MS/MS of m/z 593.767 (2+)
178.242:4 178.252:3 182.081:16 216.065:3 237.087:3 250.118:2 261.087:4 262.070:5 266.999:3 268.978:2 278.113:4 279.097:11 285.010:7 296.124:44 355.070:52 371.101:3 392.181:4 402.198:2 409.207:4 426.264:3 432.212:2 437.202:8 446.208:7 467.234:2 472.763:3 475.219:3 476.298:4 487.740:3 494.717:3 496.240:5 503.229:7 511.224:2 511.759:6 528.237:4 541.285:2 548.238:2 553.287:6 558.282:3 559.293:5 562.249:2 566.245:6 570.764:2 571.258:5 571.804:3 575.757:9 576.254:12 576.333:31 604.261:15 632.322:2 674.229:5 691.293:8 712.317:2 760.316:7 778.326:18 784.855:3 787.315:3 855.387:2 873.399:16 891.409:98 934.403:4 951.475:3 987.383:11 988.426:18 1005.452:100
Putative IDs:
- FPTEESSINY - fairly confident, 95%
- PFTEESSINY - doubtful, 5%
Mods: none; Calculated monoisotopic mass: 1185.5190 Da; Backbone bonds with an ion: 6 of 9; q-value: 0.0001; Measured neutral mass: 1185.519 Da
Peak labels (best match):
178.242 4 unassigned
178.252 3 unassigned
182.081 16 y1
216.065 3 unassigned
237.087 3 unassigned
250.118 2 unassigned
261.087 4 unassigned
262.070 5 unassigned
266.999 3 unassigned
268.978 2 unassigned
278.113 4 y2-H2O
279.097 11 y2-NH3
285.010 7 unassigned
296.124 44 y2
355.070 52 unassigned
371.101 3 unassigned
392.181 4 y3-NH3
402.198 2 int. SSIN
409.207 4 y3
426.264 3 unassigned
432.212 2 unassigned
437.202 8 unassigned
446.208 7 unassigned
467.234 2 unassigned
472.763 3 unassigned
475.219 3 b4
476.298 4 unassigned
487.740 3 unassigned
494.717 3 unassigned
496.240 5 y4
503.229 7 unassigned
511.224 2 unassigned
511.759 6 unassigned
528.237 4 unassigned
541.285 2 unassigned
548.238 2 unassigned
553.287 6 unassigned
558.282 3 unassigned
559.293 5 unassigned
562.249 2 unassigned
566.245 6 y5-NH3
570.764 2 unassigned
571.258 5 unassigned
571.804 3 unassigned
575.757 9 unassigned
576.254 12 unassigned
576.333 31 unassigned
604.261 15 b5
632.322 2 unassigned
674.229 5 unassigned
691.293 8 b6
712.317 2 y6
760.316 7 b7-H2O
778.326 18 b7
784.855 3 unassigned
787.315 3 unassigned
855.387 2 unassigned
873.399 16 b8-H2O
891.409 98 b8
934.403 4 unassigned
951.475 3 unassigned
987.383 11 unassigned
988.426 18 b9-NH3
1005.452 100 b9

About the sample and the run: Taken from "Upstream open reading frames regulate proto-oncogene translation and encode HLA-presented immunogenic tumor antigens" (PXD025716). Species sampled: Homo sapiens. The sample: material: CD34-enriched hematopoietic progenitor cells from mobilized blood; clinical group: benign (no hematological malignancy); extract: HLA class I peptides (W6/32 immunoaffinity); method: nano-LC-MS/MS, Orbitrap Fusion Lumos, CID, positive. The experiment did not involve protease digestion of the sample. Fragmentation was carried out by CID.